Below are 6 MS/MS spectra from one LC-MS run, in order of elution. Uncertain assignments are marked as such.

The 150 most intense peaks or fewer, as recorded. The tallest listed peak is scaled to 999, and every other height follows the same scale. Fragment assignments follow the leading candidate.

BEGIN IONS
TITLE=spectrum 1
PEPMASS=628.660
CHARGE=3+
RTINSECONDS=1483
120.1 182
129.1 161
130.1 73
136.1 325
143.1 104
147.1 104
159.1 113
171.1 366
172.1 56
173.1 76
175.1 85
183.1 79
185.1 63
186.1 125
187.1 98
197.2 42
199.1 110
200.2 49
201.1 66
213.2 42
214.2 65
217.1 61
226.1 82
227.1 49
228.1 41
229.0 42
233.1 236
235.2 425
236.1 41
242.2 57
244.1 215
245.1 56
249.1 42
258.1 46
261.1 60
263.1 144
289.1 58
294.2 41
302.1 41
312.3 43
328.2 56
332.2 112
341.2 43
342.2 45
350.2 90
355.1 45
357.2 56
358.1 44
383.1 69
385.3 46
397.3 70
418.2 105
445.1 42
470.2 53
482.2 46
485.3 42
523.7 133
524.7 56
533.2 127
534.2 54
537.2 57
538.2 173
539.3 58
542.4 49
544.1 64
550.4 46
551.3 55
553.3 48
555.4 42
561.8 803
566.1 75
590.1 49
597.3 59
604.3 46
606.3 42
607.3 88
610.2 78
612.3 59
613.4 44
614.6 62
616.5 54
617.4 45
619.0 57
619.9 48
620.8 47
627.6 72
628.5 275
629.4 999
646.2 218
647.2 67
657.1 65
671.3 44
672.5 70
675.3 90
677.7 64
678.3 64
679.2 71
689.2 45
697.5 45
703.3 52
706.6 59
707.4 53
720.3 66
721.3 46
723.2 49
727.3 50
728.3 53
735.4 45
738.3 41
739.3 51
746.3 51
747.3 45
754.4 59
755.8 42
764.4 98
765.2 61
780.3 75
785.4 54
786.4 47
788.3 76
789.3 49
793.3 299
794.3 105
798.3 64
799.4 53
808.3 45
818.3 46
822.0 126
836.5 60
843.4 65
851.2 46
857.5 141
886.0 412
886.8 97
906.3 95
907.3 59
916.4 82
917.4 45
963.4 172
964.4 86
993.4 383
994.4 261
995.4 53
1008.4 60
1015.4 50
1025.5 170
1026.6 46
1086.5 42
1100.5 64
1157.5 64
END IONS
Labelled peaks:
120.1: imm F
129.1: y1-H2O
143.1: a2
147.1: y1
171.1: b2
258.1: b3
294.2: y2
538.2: y4
539.3: y4 iso1
544.1: y9++
672.5: y12++
675.3: y5
727.3: b8
780.3: b9-H2O
788.3: y6
789.3: y6 iso1
798.3: b9
857.5: y16++
886.0: y17++
916.4: y7
917.4: y7 iso1
1157.5: y10
Possible sequences: {"LGSGPEDAAAVQIHPFFK": "very high, 99%"}

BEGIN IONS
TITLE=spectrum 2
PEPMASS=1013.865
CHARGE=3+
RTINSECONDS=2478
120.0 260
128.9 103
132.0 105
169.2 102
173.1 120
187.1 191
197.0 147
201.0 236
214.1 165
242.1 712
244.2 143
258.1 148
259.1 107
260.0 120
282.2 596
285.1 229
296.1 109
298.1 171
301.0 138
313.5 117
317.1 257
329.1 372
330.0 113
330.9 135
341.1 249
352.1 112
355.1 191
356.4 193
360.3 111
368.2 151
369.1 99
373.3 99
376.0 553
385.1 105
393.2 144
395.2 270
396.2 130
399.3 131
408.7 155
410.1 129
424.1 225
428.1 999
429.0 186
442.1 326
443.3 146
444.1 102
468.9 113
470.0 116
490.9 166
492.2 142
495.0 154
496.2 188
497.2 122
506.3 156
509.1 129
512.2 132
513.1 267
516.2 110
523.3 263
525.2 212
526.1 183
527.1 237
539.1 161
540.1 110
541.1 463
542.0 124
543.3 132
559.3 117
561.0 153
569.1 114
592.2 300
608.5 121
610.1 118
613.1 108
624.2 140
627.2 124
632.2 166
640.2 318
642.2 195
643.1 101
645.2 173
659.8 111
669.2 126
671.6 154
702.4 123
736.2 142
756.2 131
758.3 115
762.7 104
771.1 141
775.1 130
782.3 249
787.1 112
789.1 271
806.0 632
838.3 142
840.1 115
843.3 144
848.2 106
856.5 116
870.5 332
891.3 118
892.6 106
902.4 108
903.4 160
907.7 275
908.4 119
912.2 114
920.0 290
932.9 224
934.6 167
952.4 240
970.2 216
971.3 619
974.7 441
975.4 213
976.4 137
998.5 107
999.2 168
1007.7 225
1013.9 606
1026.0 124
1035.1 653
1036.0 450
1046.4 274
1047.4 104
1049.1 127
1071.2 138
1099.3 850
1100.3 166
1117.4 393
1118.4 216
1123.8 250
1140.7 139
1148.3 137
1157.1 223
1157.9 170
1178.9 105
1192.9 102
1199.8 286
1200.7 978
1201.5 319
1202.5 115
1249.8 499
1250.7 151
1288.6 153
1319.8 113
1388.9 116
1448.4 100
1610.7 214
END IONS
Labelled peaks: nothing assigned
Possible sequences: unassigned

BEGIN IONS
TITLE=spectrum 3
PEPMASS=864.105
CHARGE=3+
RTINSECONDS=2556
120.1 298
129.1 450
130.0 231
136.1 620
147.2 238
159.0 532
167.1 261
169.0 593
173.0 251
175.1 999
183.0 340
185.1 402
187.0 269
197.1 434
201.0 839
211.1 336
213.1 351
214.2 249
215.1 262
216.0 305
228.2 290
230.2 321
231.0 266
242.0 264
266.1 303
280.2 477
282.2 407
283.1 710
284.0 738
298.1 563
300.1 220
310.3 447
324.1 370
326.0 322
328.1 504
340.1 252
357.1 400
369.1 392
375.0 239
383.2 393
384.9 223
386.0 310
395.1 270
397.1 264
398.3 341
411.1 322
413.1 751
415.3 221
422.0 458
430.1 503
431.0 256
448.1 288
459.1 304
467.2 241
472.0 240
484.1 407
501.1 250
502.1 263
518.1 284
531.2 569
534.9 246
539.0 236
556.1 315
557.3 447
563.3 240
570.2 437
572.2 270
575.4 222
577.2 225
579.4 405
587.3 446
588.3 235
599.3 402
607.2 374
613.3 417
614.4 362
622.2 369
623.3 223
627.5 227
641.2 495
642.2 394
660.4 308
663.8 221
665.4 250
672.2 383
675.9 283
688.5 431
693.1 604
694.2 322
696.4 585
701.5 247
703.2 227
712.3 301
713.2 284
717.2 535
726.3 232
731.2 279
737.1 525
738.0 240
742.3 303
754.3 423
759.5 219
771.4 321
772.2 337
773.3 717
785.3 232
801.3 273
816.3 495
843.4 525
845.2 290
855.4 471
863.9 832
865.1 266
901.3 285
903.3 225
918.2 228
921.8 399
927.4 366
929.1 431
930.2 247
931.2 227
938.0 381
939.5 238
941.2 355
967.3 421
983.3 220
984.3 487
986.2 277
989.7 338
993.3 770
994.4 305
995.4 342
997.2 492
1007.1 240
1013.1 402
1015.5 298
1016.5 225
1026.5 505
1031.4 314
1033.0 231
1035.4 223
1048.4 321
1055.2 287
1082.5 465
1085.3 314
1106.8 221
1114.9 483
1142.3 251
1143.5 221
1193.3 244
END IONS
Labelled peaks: nothing assigned
Possible sequences: unknown

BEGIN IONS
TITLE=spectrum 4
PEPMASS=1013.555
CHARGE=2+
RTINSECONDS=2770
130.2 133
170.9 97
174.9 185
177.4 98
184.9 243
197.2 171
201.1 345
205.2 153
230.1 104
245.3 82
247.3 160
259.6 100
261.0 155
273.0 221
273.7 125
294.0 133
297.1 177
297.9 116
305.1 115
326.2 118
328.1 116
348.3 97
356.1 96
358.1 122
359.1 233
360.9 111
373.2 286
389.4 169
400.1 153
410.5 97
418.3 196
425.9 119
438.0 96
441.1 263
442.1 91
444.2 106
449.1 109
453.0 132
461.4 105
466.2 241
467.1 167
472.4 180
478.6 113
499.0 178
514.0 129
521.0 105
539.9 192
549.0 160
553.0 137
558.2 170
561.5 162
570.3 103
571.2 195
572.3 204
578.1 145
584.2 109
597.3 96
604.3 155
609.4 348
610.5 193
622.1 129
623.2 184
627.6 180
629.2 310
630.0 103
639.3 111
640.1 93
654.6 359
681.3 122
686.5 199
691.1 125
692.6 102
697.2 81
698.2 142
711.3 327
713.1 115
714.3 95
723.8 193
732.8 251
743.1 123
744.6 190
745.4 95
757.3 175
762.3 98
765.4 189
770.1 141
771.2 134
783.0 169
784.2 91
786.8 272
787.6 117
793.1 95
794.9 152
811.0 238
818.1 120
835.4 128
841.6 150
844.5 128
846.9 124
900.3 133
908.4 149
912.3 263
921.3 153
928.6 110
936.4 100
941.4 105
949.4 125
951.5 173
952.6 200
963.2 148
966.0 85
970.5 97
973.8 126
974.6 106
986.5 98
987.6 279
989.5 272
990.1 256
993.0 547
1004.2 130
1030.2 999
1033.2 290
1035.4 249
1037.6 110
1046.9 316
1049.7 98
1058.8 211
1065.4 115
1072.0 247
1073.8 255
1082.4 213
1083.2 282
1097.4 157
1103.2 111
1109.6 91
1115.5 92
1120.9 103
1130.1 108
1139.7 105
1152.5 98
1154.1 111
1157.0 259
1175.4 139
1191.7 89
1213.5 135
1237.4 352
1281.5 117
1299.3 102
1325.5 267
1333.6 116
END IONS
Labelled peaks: nothing assigned
Possible sequences: unidentified

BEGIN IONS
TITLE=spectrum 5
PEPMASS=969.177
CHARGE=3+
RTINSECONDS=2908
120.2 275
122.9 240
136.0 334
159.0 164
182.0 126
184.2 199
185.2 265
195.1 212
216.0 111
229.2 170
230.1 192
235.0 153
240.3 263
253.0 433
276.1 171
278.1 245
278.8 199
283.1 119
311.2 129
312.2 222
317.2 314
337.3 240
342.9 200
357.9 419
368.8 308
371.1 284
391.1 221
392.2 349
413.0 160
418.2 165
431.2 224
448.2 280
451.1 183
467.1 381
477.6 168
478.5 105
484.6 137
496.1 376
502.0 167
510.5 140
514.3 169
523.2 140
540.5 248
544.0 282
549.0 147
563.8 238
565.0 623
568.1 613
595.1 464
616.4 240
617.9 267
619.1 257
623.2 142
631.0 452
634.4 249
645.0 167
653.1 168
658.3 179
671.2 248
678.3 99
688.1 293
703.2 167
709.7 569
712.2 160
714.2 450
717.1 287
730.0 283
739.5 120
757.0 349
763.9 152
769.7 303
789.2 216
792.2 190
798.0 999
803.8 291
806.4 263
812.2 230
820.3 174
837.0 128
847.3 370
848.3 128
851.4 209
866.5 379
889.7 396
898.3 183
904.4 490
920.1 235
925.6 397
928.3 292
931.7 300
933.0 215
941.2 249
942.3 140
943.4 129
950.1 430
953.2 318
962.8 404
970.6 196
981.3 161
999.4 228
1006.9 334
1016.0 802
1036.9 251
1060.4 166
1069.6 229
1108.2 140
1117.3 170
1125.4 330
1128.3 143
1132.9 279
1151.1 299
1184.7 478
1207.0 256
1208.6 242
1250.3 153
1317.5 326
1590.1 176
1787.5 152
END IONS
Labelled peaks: nothing assigned
Possible sequences: unassigned

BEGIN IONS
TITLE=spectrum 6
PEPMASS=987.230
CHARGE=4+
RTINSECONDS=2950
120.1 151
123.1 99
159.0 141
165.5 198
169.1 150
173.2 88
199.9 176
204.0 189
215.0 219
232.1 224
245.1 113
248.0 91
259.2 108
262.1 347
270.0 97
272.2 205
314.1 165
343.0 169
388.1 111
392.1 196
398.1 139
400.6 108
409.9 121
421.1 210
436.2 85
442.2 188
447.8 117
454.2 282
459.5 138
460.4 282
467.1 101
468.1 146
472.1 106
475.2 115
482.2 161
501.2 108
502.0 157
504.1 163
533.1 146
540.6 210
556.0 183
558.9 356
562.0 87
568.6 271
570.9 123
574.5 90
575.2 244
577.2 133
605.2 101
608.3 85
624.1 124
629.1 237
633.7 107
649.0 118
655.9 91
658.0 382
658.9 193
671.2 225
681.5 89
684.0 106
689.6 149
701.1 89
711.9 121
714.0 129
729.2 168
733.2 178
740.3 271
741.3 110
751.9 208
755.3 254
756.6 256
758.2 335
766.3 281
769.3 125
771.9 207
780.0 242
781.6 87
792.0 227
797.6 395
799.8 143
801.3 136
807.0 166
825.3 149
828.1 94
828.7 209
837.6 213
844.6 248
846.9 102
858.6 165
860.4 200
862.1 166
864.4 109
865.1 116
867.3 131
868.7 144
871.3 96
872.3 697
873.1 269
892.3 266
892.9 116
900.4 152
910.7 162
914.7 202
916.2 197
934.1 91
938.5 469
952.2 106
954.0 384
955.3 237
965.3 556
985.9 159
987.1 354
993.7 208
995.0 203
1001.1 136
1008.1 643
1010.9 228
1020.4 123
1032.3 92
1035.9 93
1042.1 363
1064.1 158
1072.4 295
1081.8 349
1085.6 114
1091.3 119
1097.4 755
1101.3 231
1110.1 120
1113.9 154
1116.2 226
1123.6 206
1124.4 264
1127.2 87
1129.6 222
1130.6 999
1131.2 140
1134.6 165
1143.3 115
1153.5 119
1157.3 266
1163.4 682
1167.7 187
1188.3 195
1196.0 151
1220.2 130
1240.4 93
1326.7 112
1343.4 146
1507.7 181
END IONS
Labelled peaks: nothing assigned
Possible sequences: none found

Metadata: Species in the dataset: Drosophila melanogaster and Homo sapiens. Conditions of this sample: strain: S2. The digestion used trypsin. The instrument was Orbitrap Fusion. The fragment scans are low resolution (about ±0.5 m/z).